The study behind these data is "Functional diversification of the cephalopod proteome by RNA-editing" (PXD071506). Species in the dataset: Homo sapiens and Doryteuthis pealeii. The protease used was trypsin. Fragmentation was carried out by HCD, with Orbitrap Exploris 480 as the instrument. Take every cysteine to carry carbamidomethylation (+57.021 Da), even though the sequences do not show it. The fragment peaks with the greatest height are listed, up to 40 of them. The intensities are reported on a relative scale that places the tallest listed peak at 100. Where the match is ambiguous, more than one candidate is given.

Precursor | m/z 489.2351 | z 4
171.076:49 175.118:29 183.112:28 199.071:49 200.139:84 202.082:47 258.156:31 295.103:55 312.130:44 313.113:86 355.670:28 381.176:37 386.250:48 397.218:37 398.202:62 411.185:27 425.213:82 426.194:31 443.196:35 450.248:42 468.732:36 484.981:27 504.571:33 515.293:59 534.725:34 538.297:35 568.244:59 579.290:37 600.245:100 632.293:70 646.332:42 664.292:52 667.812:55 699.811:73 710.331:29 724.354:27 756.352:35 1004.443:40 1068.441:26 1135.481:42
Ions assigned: 175.12 = y1; 199.07 = b2-NH3; 200.14 = internal-AK; 202.08 = internal-SN; 258.16 = y2-CH4SO; 312.13 = b3-H2O; 313.11 = b3-NH3; 355.67 = y5++; 386.25 = y3-CH4SO; 411.19 = y6-H2O++; 425.21 = b4-H2O; 426.19 = b4-NH3; 443.20 = y10+++; 450.25 = y3; 484.98 = p-NH3++++; 504.57 = y12+++; 515.29 = y4-CH4SO; 534.73 = y8++; 538.30 = b5-H2O; 568.24 = y9-CH4SO++; 579.29 = y4; 600.25 = y9++; 632.29 = y10-CH4SO++; 646.33 = y5-CH4SO; 664.29 = y10++; 667.81 = y11-CH4SO++; 699.81 = y11++; 710.33 = y5; 724.35 = y12-CH4SO++; 756.35 = y12++; 1004.44 = y8-CH4SO; 1068.44 = y8; 1135.48 = y9-CH4SO
Peptide matches:
- QSNILAKMNDEMEKM(+15.99)R [99%]
Mods: oxidation on M15 | Molecular formula: C78H136N24O28S3 | Calculated monoisotopic mass: 1952.9118 Da | Error: -0.3 ppm | Backbone bonds with an ion: 9 of 15 | Precursor neutral mass: 1952.911 Da | Residues whose order the peaks leave open: Q1-I4, N9-E11, K14-M15